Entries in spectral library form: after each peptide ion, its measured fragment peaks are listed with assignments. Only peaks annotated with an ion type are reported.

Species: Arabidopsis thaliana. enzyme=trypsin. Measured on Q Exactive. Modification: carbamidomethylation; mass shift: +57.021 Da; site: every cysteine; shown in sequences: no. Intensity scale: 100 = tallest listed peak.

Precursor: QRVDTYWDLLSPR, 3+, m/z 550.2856
peak 136.075 / 30.8 <immonium Y>
peak 159.091 / 100.0 <immonium W>
peak 175.118 / 19.0 <y1>
peak 272.171 / 16.4 <y2>
peak 359.202 / 23.0 <y3>
peak 472.285 / 32.5 <y4>
peak 499.258 / 11.5 <b4>
peak 585.371 / 34.9 <y5>
peak 600.307 / 18.0 <b5>
peak 700.395 / 25.4 <y6>
peak 735.370 / 18.3 <a6>
peak 763.374 / 34.9 <b6>
peak 1064.482 / 15.3 <b8>
Certainty: 0.99

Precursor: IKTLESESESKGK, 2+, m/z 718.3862
peak 129.102 / 100.0 <y1-H2O>
peak 204.135 / 19.3 <y2>
peak 242.186 / 36.6 <b2>
peak 343.235 / 16.0 <b3>
peak 597.794 / 19.3 <y11++>
peak 635.335 / 20.6 <y6>
peak 661.841 / 23.2 <y12++>
peak 709.383 / 18.5 <prec-H2O++>
peak 980.446 / 19.3 <y9>
peak 1093.517 / 20.8 <y10>
peak 1176.559 / 20.4 <y11-H2O>
peak 1194.568 / 55.3 <y11>
Certainty: 0.99

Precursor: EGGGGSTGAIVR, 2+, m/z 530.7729
peak 74.061 / 7.7 <immonium T>
peak 84.045 / 19.1 <immonium E-H2O>
peak 86.097 / 37.9 <immonium L/I>
peak 102.055 / 27.1 <a1>
peak 169.061 / 33.8 <b2-H2O>
peak 172.073 / 7.8 <int GGG>
peak 175.119 / 40.5 <y1>
peak 187.072 / 16.6 <b2>
peak 226.082 / 7.3 <b3-H2O>
peak 274.187 / 31.0 <y2>
peak 283.103 / 47.1 <b4-H2O>
peak 308.693 / 10.2 <y6++>
peak 340.123 / 34.7 <b5-H2O>
peak 343.205 / 8.1 <y7-H2O++>
peak 387.273 / 21.2 <y3>
peak 400.225 / 10.2 <y9-H2O++>
peak 458.307 / 15.4 <y4>
peak 515.330 / 100.0 <y5>
peak 616.378 / 70.6 <y6>
peak 703.408 / 40.1 <y7>
peak 760.434 / 35.1 <y8>
peak 817.450 / 21.7 <y9>
peak 874.466 / 23.3 <y10>
peak 914.468 / 10.5 <y11-NH3>
peak 931.488 / 12.3 <y11>
Certainty: 0.99

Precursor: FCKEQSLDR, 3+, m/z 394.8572
peak 84.045 / 6.2 <immonium E-H2O>
peak 84.081 / 11.9 <immonium K-NH3>
peak 86.097 / 10.1 <immonium L/I>
peak 101.071 / 1.1 <immonium Q>
peak 102.055 / 3.7 <immonium E>
peak 112.087 / 1.4 <immonium R-NH3>
peak 120.081 / 100.0 <immonium F>
peak 133.043 / 6.4 <immonium C(cam)>
peak 158.092 / 1.2 <y1-NH3>
peak 175.119 / 14.1 <y1>
peak 273.119 / 2.7 <y2-NH3>
peak 289.133 / 4.3 <int CK>
peak 290.144 / 6.0 <y2>
peak 308.106 / 2.4 <b2>
peak 403.230 / 5.6 <y3>
peak 418.174 / 3.3 <int CKE>
peak 429.719 / 3.5 <y7-NH3++>
peak 438.233 / 8.3 <y7++>
peak 490.261 / 13.7 <y4>
peak 509.243 / 4.9 <y8-H2O++>
peak 509.736 / 6.6 <y8-NH3++>
peak 518.248 / 15.1 <y8++>
peak 601.292 / 4.1 <y5-NH3>
peak 618.320 / 7.9 <y5>
peak 729.352 / 4.7 <y6-H2O>
peak 747.363 / 17.0 <y6>
Certainty: 0.99

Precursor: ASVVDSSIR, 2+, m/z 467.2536
peak 72.082 / 100.0 <immonium V>
peak 86.097 / 17.7 <immonium L/I>
peak 88.040 / 2.3 <immonium D>
peak 112.087 / 5.8 <immonium R-NH3>
peak 131.081 / 9.1 <a2>
peak 141.066 / 3.1 <b2-H2O>
peak 157.109 / 4.7 <y1-H2O>
peak 158.093 / 3.6 <y1-NH3>
peak 159.077 / 12.3 <b2>
peak 159.113 / 9.3 <int SV-CO>
peak 171.149 / 13.2 <int VV-CO>
peak 173.128 / 2.7 <int SI-CO>
peak 175.119 / 43.9 <y1>
peak 187.108 / 6.3 <int SV>
peak 199.144 / 3.6 <int VV>
peak 201.124 / 6.5 <int SI>
peak 240.134 / 24.2 <b3-H2O>
peak 258.145 / 7.1 <b3>
peak 288.204 / 1.7 <y2>
peak 338.687 / 1.4 <y6++>
peak 358.212 / 1.8 <y3-NH3>
peak 375.235 / 1.8 <y3>
peak 458.736 / 12.3 <prec-NH3++>
peak 462.267 / 27.0 <y4>
peak 577.295 / 38.3 <y5>
peak 676.363 / 42.8 <y6>
peak 759.379 / 10.5 <b8>
peak 775.430 / 10.0 <y7>
Certainty: 0.99

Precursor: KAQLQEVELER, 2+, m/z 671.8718
peak 175.120 / 92.7 <y1>
peak 200.138 / 39.5 <b2>
peak 370.208 / 84.5 <int QLQ>
peak 563.296 / 42.7 <y9-H2O++>
peak 645.353 / 54.8 <y5>
peak 774.400 / 79.1 <y6>
peak 902.453 / 65.1 <y7>
peak 1015.534 / 76.1 <y8>
peak 1143.593 / 53.1 <y9>
peak 1214.615 / 100.0 <y10>
Certainty: 0.99